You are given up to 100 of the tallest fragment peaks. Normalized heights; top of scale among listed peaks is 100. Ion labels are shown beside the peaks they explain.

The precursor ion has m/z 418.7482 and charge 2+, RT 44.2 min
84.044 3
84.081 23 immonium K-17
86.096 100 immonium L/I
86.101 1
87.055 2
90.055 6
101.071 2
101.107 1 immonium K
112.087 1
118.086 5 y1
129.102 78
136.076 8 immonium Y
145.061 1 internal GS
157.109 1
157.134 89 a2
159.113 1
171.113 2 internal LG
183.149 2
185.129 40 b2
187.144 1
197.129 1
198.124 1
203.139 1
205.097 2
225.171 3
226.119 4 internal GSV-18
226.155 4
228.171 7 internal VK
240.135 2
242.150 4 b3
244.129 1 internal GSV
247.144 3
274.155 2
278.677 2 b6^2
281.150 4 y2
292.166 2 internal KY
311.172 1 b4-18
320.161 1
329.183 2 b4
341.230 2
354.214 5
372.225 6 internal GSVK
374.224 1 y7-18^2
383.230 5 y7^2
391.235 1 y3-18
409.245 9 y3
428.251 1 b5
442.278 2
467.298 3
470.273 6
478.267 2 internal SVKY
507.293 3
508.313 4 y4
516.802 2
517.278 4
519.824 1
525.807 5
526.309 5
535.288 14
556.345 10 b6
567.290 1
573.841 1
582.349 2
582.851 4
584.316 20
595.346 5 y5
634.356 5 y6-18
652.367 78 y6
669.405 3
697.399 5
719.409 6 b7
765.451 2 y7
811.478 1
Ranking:
  ALGSVKYV | 99%
Modified residues: none; Elemental formula: C39H65N9O11; Calculated monoisotopic mass: 835.4804 Da; Stretches of unproven order: none
Looks chimeric with: RIAENLPKQLA/3 at m/z 418.25, with 90.055 y1 | 203.139 y2 | 341.230 b3 | 470.273 b4 | 584.316 b5 | 697.399 b6

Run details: Species of origin: Homo sapiens. The sample: run type: fraction series; strain: SK-N-MC expressing HLA-A*02:01; material: cells; health: Ewing sarcoma; treatment: interferon gamma; dose: 100 IU/mL; time: 24 h; extract: HLA class I peptides (bb7.2 immunoprecipitation); fraction: 6. No protease was added before measurement. Acquired on Orbitrap Fusion with HCD.